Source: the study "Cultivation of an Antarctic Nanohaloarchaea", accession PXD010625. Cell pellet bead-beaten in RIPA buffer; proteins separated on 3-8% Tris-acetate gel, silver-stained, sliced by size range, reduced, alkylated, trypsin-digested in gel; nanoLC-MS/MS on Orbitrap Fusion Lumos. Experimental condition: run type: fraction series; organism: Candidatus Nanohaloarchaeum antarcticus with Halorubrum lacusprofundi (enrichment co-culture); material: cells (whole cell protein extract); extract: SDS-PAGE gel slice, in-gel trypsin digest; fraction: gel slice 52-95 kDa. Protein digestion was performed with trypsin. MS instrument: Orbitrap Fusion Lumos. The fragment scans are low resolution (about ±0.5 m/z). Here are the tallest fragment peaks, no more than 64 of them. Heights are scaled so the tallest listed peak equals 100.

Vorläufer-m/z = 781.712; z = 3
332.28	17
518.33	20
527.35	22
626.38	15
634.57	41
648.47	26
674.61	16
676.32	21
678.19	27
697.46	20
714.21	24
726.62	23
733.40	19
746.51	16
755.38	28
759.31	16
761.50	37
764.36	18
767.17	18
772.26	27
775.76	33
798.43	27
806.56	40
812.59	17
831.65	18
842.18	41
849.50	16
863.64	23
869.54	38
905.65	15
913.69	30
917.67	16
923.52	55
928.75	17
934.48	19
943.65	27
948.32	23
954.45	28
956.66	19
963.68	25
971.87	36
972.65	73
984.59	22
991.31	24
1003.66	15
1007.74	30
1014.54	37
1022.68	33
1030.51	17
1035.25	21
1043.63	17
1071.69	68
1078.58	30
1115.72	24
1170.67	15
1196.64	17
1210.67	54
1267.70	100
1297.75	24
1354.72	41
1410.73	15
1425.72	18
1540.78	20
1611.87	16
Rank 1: GIETPYAADASPVSDATAVH(cam)GTR
Confidence in the match: likely
Other contenders: nothing close
Precursor neutral mass: 2342.114 Da
Matched peaks:
y12+: 1267.70
y10+: 1071.69
y18++: 923.52
y13+: 1354.72
y12++: 634.57
y17++: 842.18
y16++: 806.56
y8+: 869.54
y19++: 971.87
parent-H2O+++: 775.76
y20++: 1022.68
y7+: 798.43
y13++: 678.19
y19+++: 648.47
y4+: 527.35
y9+: 984.59
y6+: 697.46
y15+: 1540.78
b16-H2O++: 764.36
y14+: 1425.72
y16+: 1611.87
y11+: 1170.67
y5+: 626.38